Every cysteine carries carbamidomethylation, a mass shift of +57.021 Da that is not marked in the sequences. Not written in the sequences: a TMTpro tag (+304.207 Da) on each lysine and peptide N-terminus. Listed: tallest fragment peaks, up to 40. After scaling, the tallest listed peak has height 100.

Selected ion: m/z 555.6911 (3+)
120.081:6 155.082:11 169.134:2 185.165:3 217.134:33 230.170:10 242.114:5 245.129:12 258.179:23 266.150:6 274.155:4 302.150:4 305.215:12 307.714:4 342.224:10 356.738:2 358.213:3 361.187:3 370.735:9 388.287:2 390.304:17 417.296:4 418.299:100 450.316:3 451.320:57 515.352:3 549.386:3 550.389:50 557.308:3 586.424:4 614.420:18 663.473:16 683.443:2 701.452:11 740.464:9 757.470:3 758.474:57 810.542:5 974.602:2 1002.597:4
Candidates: {"IPVSGPFLVK": 0.99}
PTMs: only the fixed ones | Mass error: -0.4 ppm | Share of listed intensity explained: 82% | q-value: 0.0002 | Species: Homo sapiens | Order taken from the database: none
Marked peaks:
imm F: 120.081
GP internal: 155.082
PF-CO internal: 217.134
SGP internal: 242.114
PF internal: 245.129
GPF internal: 302.150
cleaved tag: 305.215
PFL internal: 358.213
a1: 390.304
b1: 418.299
y1: 451.320
b2: 515.352
y2: 550.389
a3: 586.424
b3: 614.420
y3: 663.473
b4-H2O: 683.443
b4: 701.452
b5-H2O: 740.464
b5: 758.474
y4: 810.542
a7: 974.602
b7: 1002.597

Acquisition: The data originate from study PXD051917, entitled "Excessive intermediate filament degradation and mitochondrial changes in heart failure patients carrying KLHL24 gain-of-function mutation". The sample was taken from Homo sapiens. Proteins were subjected to digestion with trypsin. Tandem mass spectra were obtained on Orbitrap Exploris 480 by means of HCD fragmentation.